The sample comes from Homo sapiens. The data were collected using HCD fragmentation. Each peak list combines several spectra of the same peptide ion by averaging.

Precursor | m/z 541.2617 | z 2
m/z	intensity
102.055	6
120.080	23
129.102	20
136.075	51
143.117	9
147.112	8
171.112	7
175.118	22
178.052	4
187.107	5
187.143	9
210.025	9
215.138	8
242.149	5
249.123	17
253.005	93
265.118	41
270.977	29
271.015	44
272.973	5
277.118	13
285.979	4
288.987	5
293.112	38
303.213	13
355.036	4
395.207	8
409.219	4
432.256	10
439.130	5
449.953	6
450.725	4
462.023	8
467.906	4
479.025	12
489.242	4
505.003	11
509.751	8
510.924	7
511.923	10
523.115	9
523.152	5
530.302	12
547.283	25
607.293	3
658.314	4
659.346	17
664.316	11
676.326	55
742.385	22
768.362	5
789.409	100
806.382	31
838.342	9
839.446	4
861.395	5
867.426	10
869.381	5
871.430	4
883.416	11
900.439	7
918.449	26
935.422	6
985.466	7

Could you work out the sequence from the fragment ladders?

The precursor ion (m/z 541.2617, charge 2+) has a neutral mass of 1080.509 Da.

The y ladder begins at 19.018 (water plus a proton) and is read from the C-terminus:
y1 175.118: +156.100 = R
y2 303.213: +128.095 = K
y3 432.256: +129.043 = E
y4 547.283: +115.027 = D
y5 676.326: +129.043 = E
y6 789.409: +113.083 = L/I
y7 918.449: +129.040 = E
The whole peptide (MH+) lies 163.07 above the last y ion, matching Y

The peptide that matches is YEIEDEKR, with a calculated mass of 1080.509 Da. These steps cannot tell L from I.

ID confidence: very high, 99%
Annotated peaks:
y(6): 789.409
y(5): 676.326
imm(Y): 136.075
a(2): 265.118
b(2): 293.112
y(7): 918.449
y(4): 547.283
y(1): 175.118
y(2): 303.213
y(3): 432.256
y(6)²⁺: 395.207
y(7)-H2O: 900.439
imm(E): 102.055
y(5)-H2O: 658.314
y(7)-H2O²⁺: 450.725